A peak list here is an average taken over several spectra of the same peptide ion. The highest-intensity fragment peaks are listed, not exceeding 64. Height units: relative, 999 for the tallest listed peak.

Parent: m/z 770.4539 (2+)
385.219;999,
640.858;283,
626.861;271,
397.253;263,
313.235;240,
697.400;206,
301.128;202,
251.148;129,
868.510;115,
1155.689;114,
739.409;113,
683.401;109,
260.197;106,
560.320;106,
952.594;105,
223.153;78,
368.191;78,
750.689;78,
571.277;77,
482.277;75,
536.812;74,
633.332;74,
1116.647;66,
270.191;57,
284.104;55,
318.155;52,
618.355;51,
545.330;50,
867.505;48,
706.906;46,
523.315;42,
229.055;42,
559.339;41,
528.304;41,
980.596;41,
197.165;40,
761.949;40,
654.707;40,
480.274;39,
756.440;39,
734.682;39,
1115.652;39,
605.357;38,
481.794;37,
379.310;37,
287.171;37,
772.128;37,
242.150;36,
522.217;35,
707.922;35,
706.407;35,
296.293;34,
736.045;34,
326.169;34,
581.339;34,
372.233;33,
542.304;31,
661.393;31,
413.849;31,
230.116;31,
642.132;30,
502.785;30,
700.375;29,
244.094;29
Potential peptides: {"RLDPVTGKIYHLK": 0.99}
Calculated monoisotopic mass: 1538.8933 Da; Explained intensity: 64%; Cleavages seen: 10 of 12; Species: Zea mays
Assigned peaks:
b3 385.22
b11 2+ 640.86
y11-H2O 2+ 626.86
y3 397.25
b12 2+ 697.40
internal YH 301.13
internal HL 251.15
y10 1155.69
b7 739.41
y12-H2O 2+ 683.40
y2 260.20
y4 560.32
a9 952.59
internal HL-CO 223.15
b3-NH3 368.19
b4 482.28
b2 270.19
b8 867.51
b9 980.60
b9-H2O 2+ 481.79
internal TGK 287.17
internal LDP 326.17
b5 581.34
y4-H2O 542.30

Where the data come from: The sample was sourced from Zea mays. The experiment used CID for fragmentation.